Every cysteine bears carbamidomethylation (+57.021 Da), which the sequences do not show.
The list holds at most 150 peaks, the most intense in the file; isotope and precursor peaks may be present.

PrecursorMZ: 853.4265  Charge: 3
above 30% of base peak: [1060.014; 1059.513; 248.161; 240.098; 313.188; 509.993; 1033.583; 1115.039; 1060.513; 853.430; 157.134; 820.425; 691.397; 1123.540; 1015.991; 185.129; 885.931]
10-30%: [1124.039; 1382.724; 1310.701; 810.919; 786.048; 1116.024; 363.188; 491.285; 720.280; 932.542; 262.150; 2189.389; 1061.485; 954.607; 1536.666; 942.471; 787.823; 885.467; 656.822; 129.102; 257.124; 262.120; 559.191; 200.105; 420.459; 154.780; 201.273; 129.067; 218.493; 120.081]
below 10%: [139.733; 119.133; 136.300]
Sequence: LAQQSFNMEQANYTIQSLKDTK
ID confidence: 0.99
Molecular formula: C110H176N30O38S; Monoisotopic mass: 2557.2483 Da; Cleavages seen: 12 of 21; Precursor neutral mass: 2557.258 Da; Order not shown by the fragments: L1-A2, N7-A11, N12-Y13, I15-Q16, S17-L18, T21-K22
Peaks accounted for:
- 120.08: immonium F
- 129.10: y1-H2O
- 157.13: a2
- 185.13: b2
- 200.11: internal-AQ
- 248.16: y2
- 257.12: internal-QQ
- 262.12: internal-FN
- 313.19: b3
- 363.19: y3
- 491.29: y4
- 691.40: y6
- 810.92: y14-H2O²⁺
- 853.43: parent³⁺
- 932.54: y8
- 942.47: y16²⁺
- 1015.99: y17²⁺
- 1033.58: y9
- 1059.51: y18²⁺
- 1060.01: y18²⁺ iso1
- 1060.51: y18²⁺ iso2
- 1115.04: y19-NH3²⁺
- 1123.54: y19²⁺
- 1124.04: y19²⁺ iso1
- 1310.70: y11

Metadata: The biological source of the sample is Homo sapiens. Fragmentation was carried out by HCD.